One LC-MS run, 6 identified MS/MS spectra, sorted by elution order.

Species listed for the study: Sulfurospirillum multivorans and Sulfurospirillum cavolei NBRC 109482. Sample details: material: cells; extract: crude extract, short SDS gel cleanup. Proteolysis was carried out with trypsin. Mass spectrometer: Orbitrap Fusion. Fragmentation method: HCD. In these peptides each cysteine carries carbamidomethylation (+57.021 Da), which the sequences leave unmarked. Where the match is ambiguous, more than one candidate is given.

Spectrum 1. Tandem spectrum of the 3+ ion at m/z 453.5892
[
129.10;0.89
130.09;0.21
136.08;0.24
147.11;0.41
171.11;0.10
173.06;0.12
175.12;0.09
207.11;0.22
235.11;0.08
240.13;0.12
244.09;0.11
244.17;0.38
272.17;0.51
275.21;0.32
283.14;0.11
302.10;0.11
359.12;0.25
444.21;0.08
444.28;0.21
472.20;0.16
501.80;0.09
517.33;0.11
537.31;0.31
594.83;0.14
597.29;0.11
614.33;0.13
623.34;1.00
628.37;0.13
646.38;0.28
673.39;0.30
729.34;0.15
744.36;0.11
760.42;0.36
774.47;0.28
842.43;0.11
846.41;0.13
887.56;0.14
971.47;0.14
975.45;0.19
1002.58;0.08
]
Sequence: IGDADLKEIEKK (confidence 99%)
Molecular formula: C59H103N15O21
Mass error: +0.3 ppm
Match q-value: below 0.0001
Organism: Sulfurospirillum multivorans
Peaks accounted for: 129.10 y1-H2O; 130.09 y1-NH3; 147.11 y1; 171.11 b2; 173.06 int(GD); 244.09 int(GDA); 275.21 y2; 302.10 int(DAD); 359.12 int(GDAD); 444.21 a5; 444.28 y7++; 472.20 b5; 501.80 y8++; 517.33 y4; 537.31 y9++; 594.83 y10++; 614.33 y11-H2O++; 623.34 y11++; 628.37 y5-H2O; 646.38 y5; 774.47 y6; 842.43 b8; 887.56 y7; 1002.58 y8

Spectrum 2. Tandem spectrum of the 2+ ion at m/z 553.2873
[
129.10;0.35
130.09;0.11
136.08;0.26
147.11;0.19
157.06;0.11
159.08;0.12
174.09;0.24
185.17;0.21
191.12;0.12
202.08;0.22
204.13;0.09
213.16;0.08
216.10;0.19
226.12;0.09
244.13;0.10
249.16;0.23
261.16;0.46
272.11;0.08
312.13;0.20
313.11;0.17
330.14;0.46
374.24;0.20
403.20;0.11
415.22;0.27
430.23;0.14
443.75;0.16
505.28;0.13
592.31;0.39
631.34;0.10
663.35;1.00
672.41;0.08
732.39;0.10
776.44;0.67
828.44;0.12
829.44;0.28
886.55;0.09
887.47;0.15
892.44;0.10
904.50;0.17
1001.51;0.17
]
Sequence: NSQIASMINK (confidence 99%)
Molecular formula: C45H80N14O16S
Mass error: +0.3 ppm
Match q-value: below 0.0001
Organism: Sulfurospirillum multivorans
Peaks accounted for: 129.10 y1-H2O; 130.09 y1-NH3; 147.11 y1; 159.08 int(AS); 174.09 a2; 202.08 b2; 216.10 int(SQ); 244.13 y2-NH3; 261.16 y2; 312.13 b3-H2O; 313.11 b3-NH3; 330.14 b3; 374.24 y3; 403.20 int(IASM); 443.75 y8-H2O++; 505.28 y4; 592.31 y5; 663.35 y6; 776.44 y7; 887.47 y8-NH3; 904.50 y8

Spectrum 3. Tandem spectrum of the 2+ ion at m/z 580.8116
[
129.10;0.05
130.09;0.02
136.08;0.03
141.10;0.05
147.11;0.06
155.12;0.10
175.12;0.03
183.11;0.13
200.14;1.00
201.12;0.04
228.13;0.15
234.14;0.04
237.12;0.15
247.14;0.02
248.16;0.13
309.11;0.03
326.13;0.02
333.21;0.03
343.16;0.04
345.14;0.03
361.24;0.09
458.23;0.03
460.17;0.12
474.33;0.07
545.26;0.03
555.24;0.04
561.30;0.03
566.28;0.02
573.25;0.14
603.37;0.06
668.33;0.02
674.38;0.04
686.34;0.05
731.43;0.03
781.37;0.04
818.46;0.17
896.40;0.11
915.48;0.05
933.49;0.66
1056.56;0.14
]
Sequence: NIDSQELITK (confidence 99%)
Molecular formula: C49H85N13O19
Mass error: +0.2 ppm
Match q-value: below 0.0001
Organism: Sulfurospirillum multivorans
Peaks accounted for: 129.10 y1-H2O; 130.09 y1-NH3; 147.11 y1; 200.14 a2; 228.13 b2; 248.16 y2; 326.13 b3-NH3; 343.16 b3; 345.14 int(SQE); 361.24 y3; 458.23 int(SQEL); 460.17 int(DSQE); 474.33 y4; 603.37 y5; 731.43 y6; 818.46 y7; 915.48 y8-H2O; 933.49 y8

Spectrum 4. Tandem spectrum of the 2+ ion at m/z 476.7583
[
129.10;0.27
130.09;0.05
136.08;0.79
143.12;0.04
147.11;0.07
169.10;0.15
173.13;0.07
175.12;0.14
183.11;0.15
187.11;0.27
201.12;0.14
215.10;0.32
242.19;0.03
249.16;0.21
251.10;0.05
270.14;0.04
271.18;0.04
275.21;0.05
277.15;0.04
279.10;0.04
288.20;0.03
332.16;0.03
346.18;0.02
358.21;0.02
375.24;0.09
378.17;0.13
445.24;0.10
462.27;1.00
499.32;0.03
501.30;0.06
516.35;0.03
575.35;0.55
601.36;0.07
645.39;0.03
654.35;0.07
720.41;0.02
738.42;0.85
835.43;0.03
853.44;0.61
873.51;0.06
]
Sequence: VDYISSIR (confidence 99%)
Molecular formula: C42H69N11O14
Mass error: -0.5 ppm
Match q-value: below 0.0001
Organism: Sulfurospirillum multivorans
Peaks accounted for: 136.08 immonium Y; 173.13 int(IS-CO); 175.12 y1; 183.11 int(IS-H2O); 187.11 a2; 201.12 int(IS); 215.10 b2; 249.16 int(YI-CO); 251.10 int(DY-CO); 271.18 y2-NH3; 277.15 int(YI); 279.10 int(DY); 288.20 y2; 358.21 y3-NH3; 375.24 y3; 378.17 b3; 445.24 y4-NH3; 462.27 y4; 575.35 y5; 720.41 y6-H2O; 738.42 y6; 835.43 y7-H2O; 853.44 y7

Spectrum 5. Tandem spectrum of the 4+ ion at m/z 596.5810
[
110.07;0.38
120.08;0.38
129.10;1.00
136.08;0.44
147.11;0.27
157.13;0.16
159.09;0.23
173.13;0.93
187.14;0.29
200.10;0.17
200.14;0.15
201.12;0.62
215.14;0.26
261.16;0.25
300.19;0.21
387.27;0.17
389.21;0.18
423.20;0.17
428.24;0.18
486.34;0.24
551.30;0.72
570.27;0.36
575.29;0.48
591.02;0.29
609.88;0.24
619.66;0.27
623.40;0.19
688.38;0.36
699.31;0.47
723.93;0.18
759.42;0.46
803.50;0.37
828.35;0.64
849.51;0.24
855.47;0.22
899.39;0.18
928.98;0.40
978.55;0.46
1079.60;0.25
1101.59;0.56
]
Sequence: TVVVKPYATSHVPSYMHVIVR (confidence 90%)
Molecular formula: C110H175N29O28S
Mass error: +2.8 ppm
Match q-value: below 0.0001
Organism: Sulfurospirillum multivorans
Peaks accounted for: 110.07 immonium H; 136.08 immonium Y; 173.13 a2; 201.12 b2; 300.19 b3; 387.27 y3; 486.34 y4; 551.30 y9++; 619.66 y16+++; 623.40 y5; 928.98 y16++; 1101.59 y9

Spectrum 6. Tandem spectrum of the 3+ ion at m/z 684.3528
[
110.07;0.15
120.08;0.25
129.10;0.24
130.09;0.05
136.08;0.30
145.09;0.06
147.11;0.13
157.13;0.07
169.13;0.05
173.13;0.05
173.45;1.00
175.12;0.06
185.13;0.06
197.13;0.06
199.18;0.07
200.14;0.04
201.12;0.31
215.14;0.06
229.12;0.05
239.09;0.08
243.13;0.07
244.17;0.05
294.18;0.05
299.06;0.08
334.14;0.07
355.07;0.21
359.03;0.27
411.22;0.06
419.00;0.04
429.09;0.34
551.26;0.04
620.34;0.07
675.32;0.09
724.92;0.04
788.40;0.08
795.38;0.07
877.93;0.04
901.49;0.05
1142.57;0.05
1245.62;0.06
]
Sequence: DISTYLISQELISMYFK (confidence 90%)
Molecular formula: C95H147N19O29S
Mass error: +1.6 ppm
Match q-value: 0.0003
Organism: Sulfurospirillum multivorans
Peaks accounted for: 120.08 immonium F; 129.10 y1-H2O; 130.09 y1-NH3; 136.08 immonium Y; 147.11 y1; 201.12 a2; 229.12 b2; 294.18 y2; 675.32 y5; 788.40 y6; 901.49 y7; 1245.62 y10